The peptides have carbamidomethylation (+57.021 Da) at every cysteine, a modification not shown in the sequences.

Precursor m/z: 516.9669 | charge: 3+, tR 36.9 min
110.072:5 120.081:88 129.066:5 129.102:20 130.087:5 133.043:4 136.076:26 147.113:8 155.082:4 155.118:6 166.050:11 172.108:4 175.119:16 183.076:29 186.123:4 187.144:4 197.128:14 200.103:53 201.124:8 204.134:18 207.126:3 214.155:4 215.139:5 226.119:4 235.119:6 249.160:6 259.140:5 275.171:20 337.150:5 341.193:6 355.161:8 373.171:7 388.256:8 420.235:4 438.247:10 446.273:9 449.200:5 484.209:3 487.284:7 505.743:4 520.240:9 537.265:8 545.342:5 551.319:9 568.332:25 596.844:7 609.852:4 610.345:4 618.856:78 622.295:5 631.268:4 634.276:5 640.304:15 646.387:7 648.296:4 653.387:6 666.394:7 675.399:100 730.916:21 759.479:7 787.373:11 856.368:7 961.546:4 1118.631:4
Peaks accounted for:
| m/z | ion |
|---|---|
| 175.12 | y1 +R |
| 446.27 | y4 +GLT |
| 545.34 | y5 +V |
| 646.39 | y6 +T |
| 759.48 | y7 +L |
| 568.33 | y10++ +GYR |
| 618.86 | y11++ +T |
| 675.40 | y12++ +I |
| 200.10 | b2 +AQ |
| 259.14 | y2-NH3 |
| 186.12 | y3-H2O++ |
| 1118.63 | y10-NH3 |
| 609.85 | y11-H2O++ |
| 610.35 | y11-NH3++ |
| 666.39 | y12-H2O++ |
| 730.92 | y13-NH3++ |
| 183.08 | b2-NH3 |
| 172.11 | a2 |
| 187.14 | internal IT-CO |
| 197.13 | internal IT-H2O |
| 201.12 | internal TV |
| 215.14 | internal IT |
| 136.08 | immonium Y |
First choice: AQITGYRLTVGLTR
Confidence: 99%
Alternatives: none close
Formula: C68H117N21O20
Theoretical neutral mass: 1547.8784 Da
Matched intensity: 54%
Backbone bonds with an ion: 8 of 13
From protein: Fibronectin (FN1, P02751)
Position in protein: 1022-1035
Species: Homo sapiens
Observed mass: 1547.879 Da
Order not shown by the fragments: A1-Q2, G5-R7, G11-T13

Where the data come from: The analysed material came from Homo sapiens. Proteins were cut into peptides with trypsin. Fragmentation technique: HCD.